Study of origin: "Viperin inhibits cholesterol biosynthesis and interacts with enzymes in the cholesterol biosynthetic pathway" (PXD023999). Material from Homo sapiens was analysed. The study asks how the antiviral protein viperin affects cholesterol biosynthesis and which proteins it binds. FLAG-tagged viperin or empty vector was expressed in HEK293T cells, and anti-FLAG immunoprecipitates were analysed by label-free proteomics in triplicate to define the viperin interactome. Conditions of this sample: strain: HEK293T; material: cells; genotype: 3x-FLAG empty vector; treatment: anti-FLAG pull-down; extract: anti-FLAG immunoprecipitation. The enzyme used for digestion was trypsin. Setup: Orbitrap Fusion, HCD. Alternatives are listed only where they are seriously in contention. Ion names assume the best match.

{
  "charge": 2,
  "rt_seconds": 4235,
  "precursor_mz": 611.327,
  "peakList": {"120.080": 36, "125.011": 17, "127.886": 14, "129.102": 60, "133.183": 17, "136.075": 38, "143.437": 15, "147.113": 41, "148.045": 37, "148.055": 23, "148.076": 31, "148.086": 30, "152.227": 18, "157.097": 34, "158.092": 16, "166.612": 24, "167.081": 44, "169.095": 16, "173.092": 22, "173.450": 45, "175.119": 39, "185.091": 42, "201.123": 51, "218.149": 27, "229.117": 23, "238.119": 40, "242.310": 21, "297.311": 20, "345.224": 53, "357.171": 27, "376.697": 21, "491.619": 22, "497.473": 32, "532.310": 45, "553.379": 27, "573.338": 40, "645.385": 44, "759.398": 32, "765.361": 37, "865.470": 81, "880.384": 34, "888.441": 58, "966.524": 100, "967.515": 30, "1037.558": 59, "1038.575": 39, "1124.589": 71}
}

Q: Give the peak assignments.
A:
  147.113 y1+
  218.149 y2+
  532.310 y6+
  645.385 y7+
  865.470 y9+
  966.524 y10+
  1037.558 y11+
  1124.589 y12+
  185.091 b2+
  357.171 b4+
  129.102 y1-H2O+
  201.123 y2-NH3+
  167.081 b2-H2O+
  238.119 b3-H2O+
  157.097 a2+
  173.092 AT internal
  136.075 Imm-Y

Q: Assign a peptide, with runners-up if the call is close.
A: PSATGYLGSVAAK
How sure: very high

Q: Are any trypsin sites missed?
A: No missed cleavages.

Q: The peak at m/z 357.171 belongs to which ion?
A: Peak m/z 357.171 -> b4+: the first 4 residues (PSAT), charge 1+.